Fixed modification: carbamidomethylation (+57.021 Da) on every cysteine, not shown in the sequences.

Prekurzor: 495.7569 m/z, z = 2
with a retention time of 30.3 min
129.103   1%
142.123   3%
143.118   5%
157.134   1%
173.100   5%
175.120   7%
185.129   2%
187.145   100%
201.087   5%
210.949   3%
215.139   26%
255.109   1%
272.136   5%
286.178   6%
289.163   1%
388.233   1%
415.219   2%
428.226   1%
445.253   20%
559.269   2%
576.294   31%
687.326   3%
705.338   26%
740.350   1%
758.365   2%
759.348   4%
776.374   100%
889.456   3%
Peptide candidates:
#1 TLAEMGVNR - 99%
Theoretical neutral mass: 989.4964 Da | Mass error: +2.9 ppm | Matched intensity: 95% | Cleavages seen: 8 of 8 | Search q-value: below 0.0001 | Organism: Brucella abortus | Order not shown by the fragments: none
Explained peaks:
157.13,internal-LA-CO
175.12,y1
185.13,internal-LA
187.15,a2
201.09,internal-AE
215.14,b2
272.14,y2-NH3
286.18,b3
289.16,y2
388.23,y3
415.22,b4
428.23,y4-NH3
445.25,y4
559.27,y5-NH3
576.29,y5
687.33,y6-H2O
705.34,y6
758.37,y7-H2O
759.35,y7-NH3
776.37,y7
889.46,y8

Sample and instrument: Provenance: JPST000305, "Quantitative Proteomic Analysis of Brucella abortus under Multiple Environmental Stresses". This sample is of Brucella abortus origin. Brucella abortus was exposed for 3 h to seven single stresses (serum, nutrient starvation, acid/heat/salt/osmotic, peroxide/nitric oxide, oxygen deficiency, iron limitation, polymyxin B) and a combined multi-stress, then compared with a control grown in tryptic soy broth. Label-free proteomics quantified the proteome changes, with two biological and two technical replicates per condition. Recorded for this sample: strain: 104-M; material: cells. Proteolysis: trypsin. Data were collected on Q Exactive.